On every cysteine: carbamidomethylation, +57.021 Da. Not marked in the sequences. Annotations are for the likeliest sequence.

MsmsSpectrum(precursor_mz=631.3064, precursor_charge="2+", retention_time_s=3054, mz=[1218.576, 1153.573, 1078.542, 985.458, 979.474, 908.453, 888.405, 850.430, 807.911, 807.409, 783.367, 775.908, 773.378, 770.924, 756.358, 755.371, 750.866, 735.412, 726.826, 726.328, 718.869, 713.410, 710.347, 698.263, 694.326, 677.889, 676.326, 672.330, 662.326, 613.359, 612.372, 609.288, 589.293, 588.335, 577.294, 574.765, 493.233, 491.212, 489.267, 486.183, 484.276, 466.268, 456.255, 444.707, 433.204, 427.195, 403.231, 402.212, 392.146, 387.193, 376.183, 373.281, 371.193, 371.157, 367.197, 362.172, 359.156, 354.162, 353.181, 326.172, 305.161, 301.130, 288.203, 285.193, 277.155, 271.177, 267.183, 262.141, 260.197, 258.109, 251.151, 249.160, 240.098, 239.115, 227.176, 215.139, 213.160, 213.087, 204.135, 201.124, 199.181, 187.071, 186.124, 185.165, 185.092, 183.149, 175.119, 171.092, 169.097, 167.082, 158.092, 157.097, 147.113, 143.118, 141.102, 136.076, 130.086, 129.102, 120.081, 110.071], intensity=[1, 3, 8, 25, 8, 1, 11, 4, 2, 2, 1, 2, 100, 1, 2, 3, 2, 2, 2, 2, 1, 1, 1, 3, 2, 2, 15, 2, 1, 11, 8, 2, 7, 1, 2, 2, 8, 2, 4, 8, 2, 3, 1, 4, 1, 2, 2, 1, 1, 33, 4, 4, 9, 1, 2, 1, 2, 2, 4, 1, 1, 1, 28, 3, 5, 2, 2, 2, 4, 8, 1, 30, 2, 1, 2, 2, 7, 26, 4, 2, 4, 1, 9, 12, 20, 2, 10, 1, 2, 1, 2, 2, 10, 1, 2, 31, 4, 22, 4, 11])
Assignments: 175.119 (y1 +R) | 288.203 (y2 +L) | 403.231 (y3 +D) | 589.293 (y5 +GE) | 676.326 (y6 +S) | 773.378 (y7 +P) | 387.193 (y7(2+)) | 888.405 (y8 +D) | 444.707 (y8(2+)) | 985.458 (y9 +P) | 493.233 (y9(2+)) | 574.765 (y10(2+) +Y) | 277.155 (b2 +LY) | 158.092 (y1-NH3) | 271.177 (y2-NH3) | 755.371 (y7-H2O) | 756.358 (y7-NH3) | 249.160 (a2) | 157.097 (internal-PS-CO) | 167.082 (internal-PS-H2O) | 185.092 (internal-PS) | 187.071 (internal-GE) | 213.087 (internal-PD) | 371.157 (internal-PSGE) | 486.183 (internal-PSGED) | 136.076 (imm. Y)
Top candidate: LYPDPSGEDLR (prob. 99%)
PTMs: none | Molecular formula: C55H84N14O20 | Precursor mass error: -0.3 ppm | Backbone bonds with an ion: 9 of 10 | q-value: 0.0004 | Precursor neutral mass: 1260.598 Da | Order not fixed by the main ion series: G7-E8

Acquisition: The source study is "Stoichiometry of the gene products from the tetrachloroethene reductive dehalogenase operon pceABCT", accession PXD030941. Sample organism: Dehalobacter restrictus. Digestion enzyme: trypsin. MS instrument: Orbitrap Exploris 480 | fragmentation: HCD.